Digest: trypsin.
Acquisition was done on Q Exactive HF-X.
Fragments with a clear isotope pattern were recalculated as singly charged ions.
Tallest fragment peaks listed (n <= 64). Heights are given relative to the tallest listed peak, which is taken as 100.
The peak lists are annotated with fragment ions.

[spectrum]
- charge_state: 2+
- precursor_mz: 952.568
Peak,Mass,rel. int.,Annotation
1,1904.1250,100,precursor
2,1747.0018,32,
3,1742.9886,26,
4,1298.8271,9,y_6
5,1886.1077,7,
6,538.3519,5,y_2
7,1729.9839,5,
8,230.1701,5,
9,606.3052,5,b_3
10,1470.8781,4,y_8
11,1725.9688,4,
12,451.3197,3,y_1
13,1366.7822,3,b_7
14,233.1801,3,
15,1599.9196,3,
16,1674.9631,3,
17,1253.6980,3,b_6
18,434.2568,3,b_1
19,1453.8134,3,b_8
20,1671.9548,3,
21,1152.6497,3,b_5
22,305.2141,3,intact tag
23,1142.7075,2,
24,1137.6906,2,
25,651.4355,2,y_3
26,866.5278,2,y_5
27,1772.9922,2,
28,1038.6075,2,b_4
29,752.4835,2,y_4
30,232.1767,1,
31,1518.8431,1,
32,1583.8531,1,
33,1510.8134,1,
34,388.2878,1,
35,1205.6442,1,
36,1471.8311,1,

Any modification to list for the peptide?
Yes. What should be reported: a TMTpro tag on the N-terminus, a TMTpro tag on K4 and a TMTpro tag on K9.

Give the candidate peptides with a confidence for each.
[TMTpro]-EGDK[TMTpro]NTLSK[TMTpro]
Posterior probability: 0.99
Alternative assignments: none